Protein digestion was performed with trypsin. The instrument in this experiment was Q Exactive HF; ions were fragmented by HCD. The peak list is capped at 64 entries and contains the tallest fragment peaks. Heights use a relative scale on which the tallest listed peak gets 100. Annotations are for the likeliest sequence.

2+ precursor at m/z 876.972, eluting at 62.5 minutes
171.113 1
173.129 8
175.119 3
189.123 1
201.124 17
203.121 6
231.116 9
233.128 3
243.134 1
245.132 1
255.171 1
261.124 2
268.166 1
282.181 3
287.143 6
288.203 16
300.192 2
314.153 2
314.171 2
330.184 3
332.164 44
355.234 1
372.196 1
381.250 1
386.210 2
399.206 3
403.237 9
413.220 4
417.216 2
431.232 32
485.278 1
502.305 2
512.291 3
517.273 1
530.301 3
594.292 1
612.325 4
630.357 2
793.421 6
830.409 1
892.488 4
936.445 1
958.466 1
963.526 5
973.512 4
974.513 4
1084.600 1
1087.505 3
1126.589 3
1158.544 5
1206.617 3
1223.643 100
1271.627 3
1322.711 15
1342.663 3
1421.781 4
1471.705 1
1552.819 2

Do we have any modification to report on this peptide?
None.

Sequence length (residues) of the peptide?
15 residues.

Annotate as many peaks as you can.
y1 +R (175.119), y2 +I (288.203), y4 +ND (517.273), y5 +L (630.357), y6 +Y (793.421), y7 +V (892.488), y8 +A (963.526), y9 +Y (1126.589), y10 +P (1223.643), y10++ (612.325), y11 +V (1322.711), y12 +V (1421.781), y13 +M (1552.819), b2 +SI (201.124), b3 +M (332.164), b4 +V (431.232), b5 +V (530.301), y10-NH3 (1206.617), b3-H2O (314.153), b4-H2O (413.220), b5-H2O (512.291), a2 (173.129), a4 (403.237), a5 (502.305), int MV-CO (203.121), int MV (231.116), int PY-CO (233.128), int IM (245.132), int PY (261.124), int MVV (330.184), int PYAVY (594.292)

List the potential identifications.
SIMVVPYAVYLNDIR - confident, 99%
Likely also present: AVLEALAEQYLDYTR, 2+, precursor 877.95. Ions: b2 (171.113), y6 (830.409), y7 (958.466), y8 (1087.505), y9 (1158.544), y10 (1271.627), y11 (1342.663), y12 (1471.705)